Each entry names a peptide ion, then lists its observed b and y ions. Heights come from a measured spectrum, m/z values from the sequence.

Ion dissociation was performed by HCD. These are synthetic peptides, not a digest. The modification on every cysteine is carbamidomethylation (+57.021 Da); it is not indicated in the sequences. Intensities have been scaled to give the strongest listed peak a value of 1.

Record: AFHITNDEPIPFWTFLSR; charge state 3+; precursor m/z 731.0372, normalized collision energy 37
175.119	0.12 <y1>
262.151	0.06 <y2>
356.172	0.56 <b3>
375.235	0.07 <y3>
400.190	0.05 <b7(2+)>
464.712	0.03 <b8(2+)>
469.256	0.24 <b4>
513.238	0.02 <b9(2+)>
522.303	0.12 <y4>
527.279	0.08 <y8(2+)>
570.303	0.11 <b5>
623.351	0.31 <y5>
684.346	0.05 <b6>
799.373	0.24 <b7>
809.430	0.53 <y6>
928.416	0.48 <b8>
956.499	0.27 <y7>
1025.469	0.04 <b9>
1053.552	1.00 <y8>
1138.553	0.05 <b10>
1166.636	0.02 <y9>
1263.688	0.04 <y10>

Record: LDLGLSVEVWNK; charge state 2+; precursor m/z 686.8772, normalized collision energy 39
147.113	0.57 <y1>
229.118	1.00 <b2>
261.156	0.61 <y2>
399.224	0.33 <b4>
447.235	0.60 <y3>
512.308	0.12 <b5>
546.303	0.18 <y4>
675.346	0.21 <y5>
861.446	0.29 <y7>
926.519	0.55 <b9>
1259.663	0.18 <y11>

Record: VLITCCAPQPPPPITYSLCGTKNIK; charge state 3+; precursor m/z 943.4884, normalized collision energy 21
147.113	0.01 <y1>
213.160	0.14 <b2>
302.195	0.01 <y5(2+)>
326.244	0.07 <b3>
427.292	0.05 <b4>
587.322	0.06 <b5>
660.404	0.01 <y6>
747.353	0.04 <b6>
796.429	0.06 <y14(2+)>
818.390	0.33 <b7>
844.956	0.04 <y15(2+)>
893.482	1.00 <y16(2+)>
915.443	0.04 <b8>
957.511	0.02 <y17(2+)>
1006.038	0.73 <y18(2+)>
1041.556	0.15 <y19(2+)>
1043.501	0.16 <b9>
1121.572	0.08 <y20(2+)>
1140.554	0.06 <b10>
1201.587	0.05 <y21(2+)>
1252.111	0.05 <y22(2+)>

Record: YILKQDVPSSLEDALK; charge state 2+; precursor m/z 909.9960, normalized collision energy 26
147.113	0.06 <y1>
260.197	0.07 <y2>
277.155	0.34 <b2>
390.239	0.22 <b3>
646.392	0.24 <b5>
715.380	0.35 <y13(2+)>
761.419	0.18 <b6>
771.922	0.53 <y14(2+)>
836.943	0.06 <b15(2+)>
860.488	0.54 <b7>
959.504	1.00 <y9>
1058.573	0.26 <y10>
1173.600	0.34 <y11>
1301.658	0.41 <y12>
1672.879	0.05 <b15>

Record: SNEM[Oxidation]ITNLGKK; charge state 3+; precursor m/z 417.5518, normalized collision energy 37
147.113	0.66 <y1>
202.082	0.58 <b2>
223.160	0.04 <y4(2+)>
275.208	0.29 <y2>
330.706	0.04 <y6(2+)>
331.125	0.35 <b3>
332.229	1.00 <y3>
387.248	0.02 <y7(2+)>
445.313	0.59 <y4>
460.765	0.01 <y8(2+)>
478.160	0.22 <b4>
559.356	0.51 <y5>
660.404	0.79 <y6>
773.488	0.30 <y7>

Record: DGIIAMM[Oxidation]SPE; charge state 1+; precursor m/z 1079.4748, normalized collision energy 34
148.060	0.04 <y1>
173.056	0.01 <b2>
245.113	1.00 <y2>
286.140	0.64 <b3>
332.145	0.38 <y3>
470.261	0.45 <b5>
479.181	0.10 <y4>
601.301	0.17 <b6>
610.221	0.06 <y5>
681.258	0.03 <y6>
748.337	0.06 <b7>
794.342	0.02 <y7>
835.369	0.03 <b8>